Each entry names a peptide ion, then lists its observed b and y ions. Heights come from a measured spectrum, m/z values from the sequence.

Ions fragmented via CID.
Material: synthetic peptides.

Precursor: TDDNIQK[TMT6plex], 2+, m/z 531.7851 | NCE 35
217.082 10 b2
332.109 30 b3
376.276 350 y1
423.748 70 y5++
446.152 90 b4
481.261 20 y6++
504.334 999 y2
559.236 440 b5
617.418 100 y3
687.294 80 b6
731.461 30 y4
846.488 40 y5

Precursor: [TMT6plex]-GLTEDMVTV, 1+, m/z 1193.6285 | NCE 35
400.276 30 b2
501.323 40 b3
630.366 90 b4
745.393 739 b5
876.433 599 b6
975.502 999 b7
1076.550 390 b8

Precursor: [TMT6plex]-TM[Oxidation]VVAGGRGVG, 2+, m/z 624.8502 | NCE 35
287.159 71 y7++
331.218 380 b1
386.227 48 y9++
388.230 24 y4
445.252 95 y5
459.745 309 y10++
478.253 285 b2
502.273 380 y6
509.289 999 b8++
537.800 285 b9++
573.310 761 y7
577.322 333 b3
587.334 547 b10++
672.379 595 y8
676.390 428 b4
747.427 404 b5
771.447 380 y9
804.449 166 b6
861.470 143 b7
918.483 333 y10
1074.593 24 b9

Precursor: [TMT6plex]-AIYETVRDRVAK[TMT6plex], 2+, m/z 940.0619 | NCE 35
301.207 60 b1
376.276 90 y1
414.291 90 b2
447.313 80 y2
546.381 100 y3
577.355 80 b3
587.367 40 y8++
589.324 20 b8++
667.375 40 b9++
702.482 999 y4
706.397 210 b4
716.909 40 b10++
733.420 30 y10++
752.428 230 b11++
789.962 40 y11++
807.445 70 b5
817.509 200 y5
906.513 90 b6
973.610 10 y6
1062.615 140 b7
1072.679 10 y7
1173.727 110 y8
1177.641 909 b8
1302.769 10 y9
1333.743 40 b9
1432.811 20 b10
1465.832 20 y10
1503.848 50 b11
1578.917 10 y11

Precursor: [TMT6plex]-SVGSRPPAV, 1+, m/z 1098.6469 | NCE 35
317.202 30 b1
383.229 80 y4
416.271 80 b2
473.292 90 b3
539.330 20 y5
560.324 110 b4
626.362 20 y6
683.383 50 y7
716.425 999 b5
782.452 50 y8
813.478 10 b6
910.531 20 b7
981.568 170 b8

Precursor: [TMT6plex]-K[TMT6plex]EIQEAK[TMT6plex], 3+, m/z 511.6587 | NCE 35
188.642 20 y1++
294.218 110 b1++
352.711 20 y4++
358.739 999 b2++
376.276 420 y1
409.253 20 y5++
415.281 769 b3++
447.313 589 y2
473.774 110 y6++
479.310 849 b4++
543.832 749 b5++
576.355 400 y3
579.350 330 b6++
587.428 70 b1
704.414 500 y4
716.471 80 b2
817.498 210 y5
829.555 70 b3
946.541 50 y6
957.613 30 b4

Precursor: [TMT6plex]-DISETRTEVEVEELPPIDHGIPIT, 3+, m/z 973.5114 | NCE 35
330.202 49 y3
345.197 24 b1
581.301 49 b8++
630.835 24 b9++
637.367 49 y6
674.356 146 b4
695.357 98 b10++
744.891 98 b11++
809.412 268 b12++
873.933 756 b13++
930.475 999 b14++
931.505 731 b6
979.002 73 b15++
1027.528 24 b16++
1059.583 463 y10
1084.070 171 b17++
1123.089 146 y20++
1141.584 560 b18++
1172.667 49 y11
1210.113 122 b19++
1238.624 171 b20++
1287.668 49 y23++
1295.166 585 b21++
1859.944 98 b14

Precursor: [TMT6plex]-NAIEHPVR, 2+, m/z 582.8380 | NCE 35
175.119 80 y1
274.187 10 y2
344.213 120 b1
371.240 110 y3
397.722 140 b5++
415.250 140 b2
446.248 50 b6++
495.782 110 b7++
508.299 999 y4
528.334 170 b3
637.342 70 y5
657.377 989 b4
750.426 100 y6
794.436 310 b5
821.463 130 y7
891.489 30 b6
990.557 200 b7

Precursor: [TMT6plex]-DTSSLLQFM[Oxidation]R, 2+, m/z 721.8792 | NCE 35
322.154 40 y2
345.197 709 b1
446.245 200 b2
469.223 90 y3
499.260 40 y8++
533.277 320 b3
549.784 40 y9++
597.281 150 y4
620.309 280 b4
710.365 110 y5
733.393 649 b5
823.449 80 y6
846.477 979 b6
910.482 140 y7
974.536 999 b7
997.514 210 y8
1098.561 539 y9
1121.604 480 b8
1268.639 330 b9

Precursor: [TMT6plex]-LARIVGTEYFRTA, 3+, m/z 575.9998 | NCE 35
191.103 20 y2
247.640 20 y4++
285.700 215 b3++
329.171 20 y5++
342.242 39 b4++
343.254 137 b1
347.204 39 y3
391.776 78 b5++
414.291 98 b2
420.287 98 b6++
444.217 59 y7++
470.811 98 b7++
472.727 39 y8++
494.272 176 y4
522.261 255 y9++
535.332 607 b8++
616.864 705 b9++
657.336 490 y5
683.477 157 b4
690.398 509 b10++
692.373 215 y12++
768.448 98 b11++
782.545 39 b5
786.378 999 y6
818.972 39 b12++
887.426 78 y7
944.447 274 y8
1043.516 59 y9
1069.657 20 b8
1156.600 59 y10
1232.720 20 b9